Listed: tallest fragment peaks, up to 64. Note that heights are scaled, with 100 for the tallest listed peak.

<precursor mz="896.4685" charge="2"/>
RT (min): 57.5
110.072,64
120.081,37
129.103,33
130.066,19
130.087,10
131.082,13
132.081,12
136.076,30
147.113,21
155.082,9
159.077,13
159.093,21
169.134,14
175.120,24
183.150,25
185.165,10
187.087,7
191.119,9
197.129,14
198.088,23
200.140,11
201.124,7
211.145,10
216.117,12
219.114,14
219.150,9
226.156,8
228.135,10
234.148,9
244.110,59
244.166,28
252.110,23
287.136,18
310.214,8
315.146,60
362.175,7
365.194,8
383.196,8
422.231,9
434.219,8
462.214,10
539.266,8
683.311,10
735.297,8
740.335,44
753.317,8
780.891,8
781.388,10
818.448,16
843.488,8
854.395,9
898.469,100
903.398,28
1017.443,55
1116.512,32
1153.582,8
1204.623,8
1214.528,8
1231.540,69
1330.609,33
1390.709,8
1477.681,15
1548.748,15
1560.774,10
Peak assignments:
- 147.113: y1
- 244.166: y2
- 843.488: b7
- 1390.709: b12
- 1548.748: b14
- 129.103: y1-H2O
- 130.087: y1-NH3
- 226.156: y2-H2O
- 120.081: F immonium
Peptide matches:
- LRPTLFDVFGEDASPK: 90%
Modified residues: none
Calculated monoisotopic mass: 1790.9203 Da
Intensity explained: 13%
Backbone bonds with an ion: 4 of 15
Precursor neutral mass: 1790.922 Da
Further peaks fit a co-eluting peptide: GWAFVDVNYGGSSGYGR/2 at m/z 896.41, with y1 175.120, b2 244.110, b3 315.146, b4 462.214, y7 683.311, y8 740.335, y9 903.398, y10 1017.443, y11 1116.512, y12 1231.540, y13 1330.609, y14 1477.681

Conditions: Proteins were subjected to digestion with trypsin. Fragmentation was carried out by HCD.